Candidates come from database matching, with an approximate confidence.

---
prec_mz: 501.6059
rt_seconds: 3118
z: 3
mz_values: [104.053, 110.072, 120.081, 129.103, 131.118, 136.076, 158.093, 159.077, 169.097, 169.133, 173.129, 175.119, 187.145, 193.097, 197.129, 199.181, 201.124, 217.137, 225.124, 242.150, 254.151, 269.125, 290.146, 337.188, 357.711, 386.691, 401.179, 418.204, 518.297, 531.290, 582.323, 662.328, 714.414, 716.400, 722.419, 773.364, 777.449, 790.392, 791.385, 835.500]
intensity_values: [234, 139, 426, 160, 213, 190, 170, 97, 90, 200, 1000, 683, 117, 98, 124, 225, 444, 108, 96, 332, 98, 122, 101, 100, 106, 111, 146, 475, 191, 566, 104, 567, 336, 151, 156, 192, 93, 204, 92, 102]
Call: SLLQGTIQMIQDR
Conf.: 99%
Competing matches: -
Mods: none
Elemental formula: C63H111N19O21S
Intensity explained: 59%
Bonds covered: 7 of 12
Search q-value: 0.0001
Source protein: Cell surface hyaluronidase (Cemip2, Q5FWI3)
Location: 321-333
Stretches of unproven order: S1-L2, L3-I7
Peak assignments:
y1	175.119
y2	290.146
y3	418.204
y4	531.290
y5	662.328
y6	790.392
b2	201.124
y1-NH3	158.093
y3-NH3	401.179
y6-NH3	773.364
y6-H2O 2+	386.691
b6-H2O	582.323
a2	173.129
int(GT)	159.077
int(LQ)	242.150
Imm-M	104.053

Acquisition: Sample species: Mus musculus. Sample details: strain: GAN-KP gastric cancer cells; material: extracellular vesicles from conditioned medium. Cleaved with trypsin. MS instrument: Q Exactive.